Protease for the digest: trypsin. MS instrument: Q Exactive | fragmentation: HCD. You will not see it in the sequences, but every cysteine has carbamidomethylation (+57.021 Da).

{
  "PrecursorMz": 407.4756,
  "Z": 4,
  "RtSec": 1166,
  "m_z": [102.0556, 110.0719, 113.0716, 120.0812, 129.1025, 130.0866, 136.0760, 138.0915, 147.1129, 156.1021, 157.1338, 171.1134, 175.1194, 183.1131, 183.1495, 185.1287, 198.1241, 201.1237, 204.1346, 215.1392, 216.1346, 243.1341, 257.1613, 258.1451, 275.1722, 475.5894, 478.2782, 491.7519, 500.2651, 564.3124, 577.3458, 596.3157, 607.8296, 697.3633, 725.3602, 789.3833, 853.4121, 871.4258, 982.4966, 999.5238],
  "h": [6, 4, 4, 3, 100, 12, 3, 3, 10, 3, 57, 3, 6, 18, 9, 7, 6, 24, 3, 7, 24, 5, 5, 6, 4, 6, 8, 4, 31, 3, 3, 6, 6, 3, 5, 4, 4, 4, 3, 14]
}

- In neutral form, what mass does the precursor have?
  1625.873 Da; that is (m/z − 1.00728) times 4.

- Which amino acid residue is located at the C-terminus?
  Lysine (K).

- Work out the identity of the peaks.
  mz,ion
102.0556,Imm-E
129.1025,y1-H2O
130.0866,y1-NH3
138.0915,y2²⁺
147.1129,y1
157.1338,a2
185.1287,b2
257.1613,y2-H2O
258.1451,y2-NH3
275.1722,y2
491.7519,y8-NH3²⁺
564.3124,y9²⁺
596.3157,int(PINRD)
607.8296,y10²⁺
725.3602,int(PINRDE)
789.3833,y6
982.4966,y8-NH3
999.5238,y8

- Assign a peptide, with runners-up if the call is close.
  AIEVSKPINRDEQK (confident, 99%)

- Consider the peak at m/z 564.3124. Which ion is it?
  For m/z 564.3124, the assignment is y9²⁺: the last 9 residues (KPINRDEQK), charge 2+.